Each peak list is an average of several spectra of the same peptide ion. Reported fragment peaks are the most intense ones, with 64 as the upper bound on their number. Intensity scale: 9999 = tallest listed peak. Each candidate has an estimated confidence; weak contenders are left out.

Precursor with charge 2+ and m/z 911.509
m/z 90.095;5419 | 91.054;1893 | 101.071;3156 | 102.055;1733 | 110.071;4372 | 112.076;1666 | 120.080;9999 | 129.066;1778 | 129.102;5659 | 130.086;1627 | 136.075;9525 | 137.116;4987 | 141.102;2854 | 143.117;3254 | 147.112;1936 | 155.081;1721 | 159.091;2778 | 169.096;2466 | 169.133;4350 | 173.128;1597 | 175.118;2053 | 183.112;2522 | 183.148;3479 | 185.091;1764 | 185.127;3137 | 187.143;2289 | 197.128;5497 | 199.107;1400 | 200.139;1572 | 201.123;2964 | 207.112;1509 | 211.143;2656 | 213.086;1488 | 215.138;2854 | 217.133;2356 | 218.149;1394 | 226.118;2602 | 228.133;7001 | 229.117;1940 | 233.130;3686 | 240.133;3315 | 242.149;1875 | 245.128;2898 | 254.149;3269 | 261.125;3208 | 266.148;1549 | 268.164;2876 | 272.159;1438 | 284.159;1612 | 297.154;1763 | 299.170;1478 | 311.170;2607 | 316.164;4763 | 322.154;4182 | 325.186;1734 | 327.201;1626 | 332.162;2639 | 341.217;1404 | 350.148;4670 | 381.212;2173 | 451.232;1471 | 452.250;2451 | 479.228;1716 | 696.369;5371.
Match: GAVASLTSVAK[Formyl]LPFAYAK (80%)
Fragment ions:
120.08	immonium F
136.08	immonium Y
228.13	b3
129.10	y1-H2O
696.37	y6
316.16	internal-PFA
254.15	internal-ASL-H2O
101.07	a2
201.12	y2-NH3
452.25	y4
381.21	y3
147.11	y1
242.15	internal-AVA
129.07	b2
479.23	internal-PFAY
130.09	y1-NH3
327.20	internal-VAK[Formyl]
200.14	a3
299.17	b4
272.16	internal-ASL
341.22	internal-AK[Formyl]L
218.15	y2

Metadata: Taxonomy: Escherichia coli. Spectra were acquired by HCD fragmentation.